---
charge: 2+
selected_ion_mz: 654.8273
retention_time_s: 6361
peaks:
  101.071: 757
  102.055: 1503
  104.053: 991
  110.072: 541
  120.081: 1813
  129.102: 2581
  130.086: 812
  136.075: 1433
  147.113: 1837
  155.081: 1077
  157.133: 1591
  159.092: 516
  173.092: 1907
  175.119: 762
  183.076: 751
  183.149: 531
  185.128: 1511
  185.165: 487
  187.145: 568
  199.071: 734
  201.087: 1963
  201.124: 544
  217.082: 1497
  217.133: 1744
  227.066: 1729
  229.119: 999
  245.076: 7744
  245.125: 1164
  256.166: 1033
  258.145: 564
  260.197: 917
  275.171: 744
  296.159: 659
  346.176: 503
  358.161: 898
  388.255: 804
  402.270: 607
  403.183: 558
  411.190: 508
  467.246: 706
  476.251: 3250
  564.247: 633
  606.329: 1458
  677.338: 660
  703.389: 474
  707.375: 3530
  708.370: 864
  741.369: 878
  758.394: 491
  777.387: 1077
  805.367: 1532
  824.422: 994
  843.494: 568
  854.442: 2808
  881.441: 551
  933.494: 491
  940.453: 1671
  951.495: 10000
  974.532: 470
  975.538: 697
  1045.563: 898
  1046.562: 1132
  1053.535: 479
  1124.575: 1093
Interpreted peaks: imm. Q 101.071, a1+ 102.055, imm. M 104.053, imm. F 120.081, y1-H2O+ 129.102, y1-NH3+ 130.086, y1+ 147.113, int DL-CO 201.124, a2+ 217.082, b2-H2O+ 227.066, int DL 229.119, b2+ 245.076, y2-NH3+ 258.145, y2+ 275.171, int PFT 346.176, b3+ 358.161, y3+ 388.255, y8-H2O++ 467.246, y8++ 476.251, int PFTSM 564.247, y5+ 606.329, y6+ 707.375, y7+ 854.442, y8+ 951.495, y9-H2O+ 1046.562
Interpretation: EDLPFTSMLQK (99%)
Mods: none | Calculated mass: 1307.6431 Da | Precursor error: -2.4 ppm | Order not fixed by the main ion series: E1-D2, S7-M8

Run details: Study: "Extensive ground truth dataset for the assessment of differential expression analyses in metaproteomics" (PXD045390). Protein cleavage by trypsin. Setup: Orbitrap Exploris 480, HCD.